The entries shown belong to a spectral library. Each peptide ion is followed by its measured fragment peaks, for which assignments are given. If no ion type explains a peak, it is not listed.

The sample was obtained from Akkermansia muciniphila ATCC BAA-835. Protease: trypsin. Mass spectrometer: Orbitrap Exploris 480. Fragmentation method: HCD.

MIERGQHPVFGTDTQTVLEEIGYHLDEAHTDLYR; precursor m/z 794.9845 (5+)
101.071,18 "Q immonium"
110.071,18 "H immonium"
136.076,12 "Y immonium"
175.119,10 "y1"
243.134,13 "internal-IE"
372.177,11 "internal-LEE"
451.267,16 "y3"
523.924,11 "b14+++"
524.771,21 "b9++"
598.306,13 "b10++"
600.290,21 "b16+++"
667.342,20 "y5"
685.328,29 "y11++"
692.002,14 "y17+++"
734.855,58 "b13++"
766.859,16 "y12++"
776.376,28 "b14-H2O++"
785.379,38 "b14++"
791.581,12 "parent-NH3^5"
791.783,13 "parent-NH3^5 iso1"
791.979,11 "parent-NH3^5 iso2"
804.400,14 "y6"
840.403,10 "b15-H2O++"
840.902,12 "b15-NH3++"
849.408,50 "b15++"
851.917,40 "y14++"
852.415,90 "b7"
875.435,11 "y7"
890.927,71 "b16-H2O++"
899.934,48 "b16++"
907.431,17 "y15-H2O++"
916.436,43 "y15++"
940.459,19 "b17-H2O++"
949.467,31 "b8"
971.950,21 "y16-H2O++"
980.957,77 "y16++"
1004.486,10 "y8"
1028.494,12 "y17-H2O++"
1037.504,100 "y17++"
1087.038,25 "y18++"
1119.508,20 "y9"
1135.053,14 "b20++"
1137.566,21 "y19++"
1232.592,16 "y10"
Estimated confidence: almost certain

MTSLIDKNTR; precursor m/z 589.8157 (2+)
104.053,28 "M immonium"
173.128,10 "internal-SL-CO"
175.119,11 "y1"
201.123,8 "internal-SL"
205.100,35 "a2"
215.084,12 "b2-H2O"
233.095,28 "b2"
244.129,4 "internal-DK"
276.167,3 "y2"
284.160,7 "internal-TSL-H2O"
302.117,42 "b3-H2O"
302.168,4 "internal-TSL"
320.127,13 "b3"
373.712,13 "y6++"
390.210,10 "y3"
405.217,10 "a4"
415.200,15 "b4-H2O"
430.253,19 "y7++"
433.211,9 "b4"
464.764,9 "y8-H2O++"
473.769,60 "y8++"
515.287,6 "y9-H2O++"
518.302,56 "y4"
524.293,53 "y9++"
580.808,22 "parent-H2O++"
616.305,5 "y5-NH3"
633.331,94 "y5"
729.393,4 "y6-NH3"
746.415,98 "y6"
859.500,35 "y7"
928.517,4 "y8-H2O"
946.531,100 "y8"
1047.579,32 "y9"
Estimated confidence: almost certain

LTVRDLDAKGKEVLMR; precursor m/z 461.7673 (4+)
104.053,15 "M immonium"
175.119,10 "y1"
186.123,8 "internal-KG"
187.144,9 "a2"
215.140,5 "b2"
306.159,9 "y2"
344.540,11 "y9+++"
388.229,4 "y6++"
416.739,11 "y7++"
419.243,22 "y3"
480.786,11 "y8++"
516.305,30 "y9++"
518.310,16 "y4"
543.975,42 "y14+++"
573.815,10 "y10++"
577.657,100 "y15+++"
585.333,9 "b5"
647.354,25 "y5"
775.447,8 "y6"
813.444,18 "b7"
832.472,25 "y7"
Estimated confidence: almost certain